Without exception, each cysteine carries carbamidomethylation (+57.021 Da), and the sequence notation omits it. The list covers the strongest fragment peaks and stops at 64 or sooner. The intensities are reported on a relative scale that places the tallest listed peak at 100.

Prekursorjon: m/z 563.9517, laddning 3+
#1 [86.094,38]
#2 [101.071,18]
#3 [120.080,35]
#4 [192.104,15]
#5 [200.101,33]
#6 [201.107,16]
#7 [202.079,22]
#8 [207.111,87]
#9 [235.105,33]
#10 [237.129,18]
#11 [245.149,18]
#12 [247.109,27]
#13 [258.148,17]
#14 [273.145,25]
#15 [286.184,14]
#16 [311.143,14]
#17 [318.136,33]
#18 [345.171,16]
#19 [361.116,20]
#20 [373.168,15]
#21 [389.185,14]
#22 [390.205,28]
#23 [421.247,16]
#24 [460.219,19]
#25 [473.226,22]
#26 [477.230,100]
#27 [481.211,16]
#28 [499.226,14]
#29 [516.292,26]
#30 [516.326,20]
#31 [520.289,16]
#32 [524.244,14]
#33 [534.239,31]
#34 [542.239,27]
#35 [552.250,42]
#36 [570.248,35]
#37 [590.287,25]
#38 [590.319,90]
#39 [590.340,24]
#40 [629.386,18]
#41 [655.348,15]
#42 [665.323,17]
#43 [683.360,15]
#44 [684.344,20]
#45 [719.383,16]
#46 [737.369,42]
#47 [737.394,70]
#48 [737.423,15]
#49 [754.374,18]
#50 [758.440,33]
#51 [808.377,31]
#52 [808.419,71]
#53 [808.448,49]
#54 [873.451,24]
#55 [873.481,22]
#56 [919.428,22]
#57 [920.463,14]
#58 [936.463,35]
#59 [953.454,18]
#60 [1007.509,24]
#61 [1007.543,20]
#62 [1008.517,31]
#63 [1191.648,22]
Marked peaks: 390.205 [y3], 477.230 [y4], 590.319 [y5], 737.394 [y6], 808.419 [y7], 936.463 [y8], 1007.509 [y9], 1191.648 [y11], 235.105 [b2], 499.226 [b4], 570.248 [b5], 754.374 [b7], 953.454 [b9], 258.148 [y2-H2O], 373.168 [y3-NH3], 719.383 [y6-H2O], 481.211 [b4-H2O], 552.250 [b5-H2O], 665.323 [b6-H2O], 207.111 [a2], 200.101 [int. AQ], 86.094 [imm L/I], 101.071 [imm Q], 120.080 [imm F], 1008.517 [y9 iso1]
Top hit: SFYTAIAQAFLSNEK (confident)
Modified residues: none; Molecular formula: C78H116N18O24; Mass error: -4.6 ppm; Share of listed intensity explained: 53%; Bonds covered: 10 of 14; From protein: E3 ubiquitin-protein ligase UBR5 (UBR5, O95071); Taxon: Homo sapiens

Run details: The specimen is from Homo sapiens. Experimental condition: material: induced pluripotent stem cells; strain: 32R1-P32. The sample was digested using trypsin. What were the spectra measured on? TripleTOF 5600.